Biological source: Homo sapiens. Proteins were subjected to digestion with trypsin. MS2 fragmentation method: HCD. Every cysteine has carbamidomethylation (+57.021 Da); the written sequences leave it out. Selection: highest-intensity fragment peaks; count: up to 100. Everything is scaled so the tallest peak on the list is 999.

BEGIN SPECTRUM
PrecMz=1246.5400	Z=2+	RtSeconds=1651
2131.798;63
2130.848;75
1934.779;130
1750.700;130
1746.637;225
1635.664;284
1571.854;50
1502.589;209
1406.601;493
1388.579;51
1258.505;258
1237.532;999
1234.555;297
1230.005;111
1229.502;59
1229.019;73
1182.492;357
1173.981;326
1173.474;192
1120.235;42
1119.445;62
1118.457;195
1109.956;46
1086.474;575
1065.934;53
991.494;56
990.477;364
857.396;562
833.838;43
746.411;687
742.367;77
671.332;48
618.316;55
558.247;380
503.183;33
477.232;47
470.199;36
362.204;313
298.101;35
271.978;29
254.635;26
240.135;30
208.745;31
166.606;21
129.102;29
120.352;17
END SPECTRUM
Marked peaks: 129.102 -> y1-H2O, 240.135 -> b2-NH3, 362.204 -> y4, 477.232 -> y5, 558.247 -> b5, 671.332 -> b6, 742.367 -> b7, 746.411 -> y7, 857.396 -> b8, 990.477 -> y9, 1065.934 -> b19^2, 1086.474 -> b10, 1109.956 -> y21-NH3^2, 1118.457 -> y21^2, 1173.474 -> b22^2, 1173.981 -> y22-NH3^2, 1182.492 -> y22^2, 1234.555 -> y11, 1237.532 -> precursor-H2O^2, 1258.505 -> b12, 1388.579 -> y13-H2O, 1406.601 -> y13, 1502.589 -> b14, 1635.664 -> y15, 1746.637 -> b16, 1750.700 -> y16, 2130.848 -> b19
Sequences that fit:
1. KQGEDLADNDGDEDEDIRDSGAK	0.99
Molecular formula: C97H154N30O47 | Monoisotopic mass: 2491.0583 Da | Error: +2.9 ppm | Neutral mass: 2491.065 Da | Residues the ladder does not order: G3-D5, N9-D10, G11-D12, E13-D14, E15-D16, I17-R18, S20-A22